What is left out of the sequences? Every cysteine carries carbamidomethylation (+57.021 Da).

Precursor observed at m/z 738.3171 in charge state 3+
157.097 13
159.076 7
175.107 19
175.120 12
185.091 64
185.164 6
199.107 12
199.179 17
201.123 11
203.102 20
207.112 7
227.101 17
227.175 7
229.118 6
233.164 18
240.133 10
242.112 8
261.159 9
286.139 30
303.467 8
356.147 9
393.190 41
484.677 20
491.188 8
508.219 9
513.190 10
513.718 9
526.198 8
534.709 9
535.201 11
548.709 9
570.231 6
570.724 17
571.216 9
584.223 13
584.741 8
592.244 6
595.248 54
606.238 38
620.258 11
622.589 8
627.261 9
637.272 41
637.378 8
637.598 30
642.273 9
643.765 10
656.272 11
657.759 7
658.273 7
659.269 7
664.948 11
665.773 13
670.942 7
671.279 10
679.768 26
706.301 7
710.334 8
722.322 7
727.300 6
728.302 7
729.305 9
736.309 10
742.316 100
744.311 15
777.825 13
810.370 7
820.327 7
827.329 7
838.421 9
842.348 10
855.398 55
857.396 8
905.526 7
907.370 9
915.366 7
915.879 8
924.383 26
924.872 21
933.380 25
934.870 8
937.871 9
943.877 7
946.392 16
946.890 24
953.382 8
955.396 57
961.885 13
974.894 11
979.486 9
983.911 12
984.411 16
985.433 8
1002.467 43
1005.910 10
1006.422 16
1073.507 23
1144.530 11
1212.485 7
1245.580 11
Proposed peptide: TTTPEEVGDTAAFLFSDMSR with a calcium ion in place of two protons (+37.947 Da) (unlocalised) (prob. 90%)
Protein match: Enoyl-[acyl-carrier-protein] reductase [NADH] (BATR1942_03505, A0ABN3Z797)
Protein positions: 221-240
Observed mass: 2211.929 Da
Ion assignments: 175.120 is y1 | 393.190 is y3 | 508.219 is y4 | 595.248 is y5 | 742.316 is y6 | 855.398 is y7 | 1002.467 is y8 | 1073.507 is y9 | 1144.530 is y10 | 1245.580 is y11 | 728.302 is y13²⁺ | 777.825 is y14²⁺ | 842.348 is y15²⁺ | 955.396 is y17²⁺ | 637.272 is y17³⁺ | 1005.910 is y18²⁺ | 203.102 is b2 | 491.188 is y4-NH3 | 985.433 is y8-NH3 | 946.392 is y17-H2O²⁺ | 946.890 is y17-NH3²⁺ | 185.091 is b2-H2O | 286.139 is b3-H2O | 175.107 is a2 | 157.097 is int(VG) | 199.107 is int(TP) | 201.123 is int(EV-CO) | 227.101 is int(PE) | 229.118 is int(EV) | 233.164 is int(FL-CO) | 261.159 is int(FL)

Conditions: Origin (species): Bacillus atrophaeus ATCC 9372. Sample details: strain: ATCC 9372; material: spores; extract: SDS-PAGE single band, trypsin digest. Enzyme used for proteolysis: trypsin. The spectra were recorded on Q Exactive HF.